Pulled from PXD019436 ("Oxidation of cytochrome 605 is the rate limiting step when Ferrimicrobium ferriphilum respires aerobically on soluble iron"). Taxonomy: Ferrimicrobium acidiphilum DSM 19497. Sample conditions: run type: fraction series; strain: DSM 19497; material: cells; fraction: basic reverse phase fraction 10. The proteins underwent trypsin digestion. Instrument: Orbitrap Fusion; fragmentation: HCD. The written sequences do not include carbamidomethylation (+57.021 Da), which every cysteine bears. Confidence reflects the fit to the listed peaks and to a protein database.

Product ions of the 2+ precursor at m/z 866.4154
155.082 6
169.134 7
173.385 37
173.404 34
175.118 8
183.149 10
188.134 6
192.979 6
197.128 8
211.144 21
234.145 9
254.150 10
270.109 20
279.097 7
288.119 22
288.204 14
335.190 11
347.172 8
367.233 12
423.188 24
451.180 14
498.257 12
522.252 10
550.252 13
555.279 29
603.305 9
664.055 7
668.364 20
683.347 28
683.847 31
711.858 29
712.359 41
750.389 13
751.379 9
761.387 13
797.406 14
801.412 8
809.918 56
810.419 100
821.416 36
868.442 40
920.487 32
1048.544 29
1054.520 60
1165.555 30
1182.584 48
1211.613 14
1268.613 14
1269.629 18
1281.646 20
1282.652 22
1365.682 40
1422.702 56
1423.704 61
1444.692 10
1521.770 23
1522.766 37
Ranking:
#1 ATDYVQWAELGYTSK	0.99
Elemental formula: C79H114N18O26; Monoisotopic mass: 1730.8152 Da; Precursor error: +0.6 ppm; Matched intensity: 31%; Backbone bonds with an ion: 11 of 14; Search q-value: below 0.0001; Taxon: Ferrimicrobium acidiphilum; Measured neutral mass: 1730.816 Da; Cleavage: one end was not made by the enzyme; Residues whose order the peaks leave open: A1-D3, S14-K15
What each peak is:
155.082 6 b2-H2O
169.134 7 ?
173.385 37 ?
173.404 34 ?
175.118 8 ?
183.149 10 ?
188.134 6 ?
192.979 6 ?
197.128 8 ?
211.144 21 ?
234.145 9 y2
254.150 10 ?
270.109 20 b3-H2O
279.097 7 ?
288.119 22 b3
288.204 14 ?
335.190 11 y3
347.172 8 ?
367.233 12 ?
423.188 24 a4
451.180 14 b4
498.257 12 y4
522.252 10 ?
550.252 13 b5
555.279 29 y5
603.305 9 ?
664.055 7 ?
668.364 20 y6
683.347 28 ?
683.847 31 ?
711.858 29 ?
712.359 41 ?
750.389 13 ?
751.379 9 ?
761.387 13 ?
797.406 14 y7
801.412 8 ?
809.918 56 ?
810.419 100 ?
821.416 36 ?
868.442 40 y8
920.487 32 ?
1048.544 29 ?
1054.520 60 y9
1165.555 30 y10-NH3
1182.584 48 y10
1211.613 14 ?
1268.613 14 ?
1269.629 18 ?
1281.646 20 y11
1282.652 22 y11 M+1
1365.682 40 ?
1422.702 56 ?
1423.704 61 ?
1444.692 10 ?
1521.770 23 ?
1522.766 37 ?